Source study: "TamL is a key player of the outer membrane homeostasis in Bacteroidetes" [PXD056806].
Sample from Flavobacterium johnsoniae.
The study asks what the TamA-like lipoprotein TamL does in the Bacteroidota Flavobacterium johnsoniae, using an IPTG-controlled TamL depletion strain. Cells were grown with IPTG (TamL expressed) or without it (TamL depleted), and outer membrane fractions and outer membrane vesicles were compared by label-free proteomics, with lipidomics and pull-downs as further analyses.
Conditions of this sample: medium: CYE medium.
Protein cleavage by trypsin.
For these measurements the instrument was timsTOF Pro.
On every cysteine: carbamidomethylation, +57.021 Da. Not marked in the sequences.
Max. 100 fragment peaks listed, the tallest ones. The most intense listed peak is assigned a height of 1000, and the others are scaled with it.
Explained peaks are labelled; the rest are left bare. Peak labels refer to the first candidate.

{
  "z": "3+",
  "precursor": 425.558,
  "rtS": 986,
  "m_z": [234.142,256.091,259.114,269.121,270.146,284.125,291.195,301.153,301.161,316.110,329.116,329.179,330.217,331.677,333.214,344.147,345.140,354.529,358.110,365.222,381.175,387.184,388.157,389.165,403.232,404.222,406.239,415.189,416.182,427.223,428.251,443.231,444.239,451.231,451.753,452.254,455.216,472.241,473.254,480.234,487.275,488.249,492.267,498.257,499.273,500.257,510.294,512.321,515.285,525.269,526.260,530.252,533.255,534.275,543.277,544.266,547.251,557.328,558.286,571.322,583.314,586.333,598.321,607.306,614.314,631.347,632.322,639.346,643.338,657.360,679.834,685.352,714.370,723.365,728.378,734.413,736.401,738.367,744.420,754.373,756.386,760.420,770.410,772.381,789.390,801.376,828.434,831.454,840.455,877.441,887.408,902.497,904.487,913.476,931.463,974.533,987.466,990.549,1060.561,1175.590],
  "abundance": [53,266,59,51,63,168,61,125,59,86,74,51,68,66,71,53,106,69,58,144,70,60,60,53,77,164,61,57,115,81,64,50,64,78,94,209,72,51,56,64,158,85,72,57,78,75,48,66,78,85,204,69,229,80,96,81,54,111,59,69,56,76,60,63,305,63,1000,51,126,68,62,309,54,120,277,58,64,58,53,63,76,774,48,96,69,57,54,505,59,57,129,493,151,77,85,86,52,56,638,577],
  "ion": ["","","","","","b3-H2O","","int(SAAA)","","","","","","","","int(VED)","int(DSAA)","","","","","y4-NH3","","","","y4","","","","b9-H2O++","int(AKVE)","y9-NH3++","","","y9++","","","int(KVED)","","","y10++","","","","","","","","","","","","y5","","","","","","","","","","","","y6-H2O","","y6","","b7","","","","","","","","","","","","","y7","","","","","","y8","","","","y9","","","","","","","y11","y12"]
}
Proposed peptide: VDSAAAKVEDAAK
Posterior probability: 99%
Not ruled out: none in contention
PTMs: none | Molecular formula: C53H91N15O21 | Monoisotopic mass: 1273.6514 Da | Explained intensity: 47% | Bond coverage: 9 of 12 | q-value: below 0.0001 | Protein match: Lipoprotein (BKM63_09630, A0A1J7BT76) | Residues: 58-70 | Protein's organism: Flavobacterium johnsoniae | Precursor neutral mass: 1273.652 Da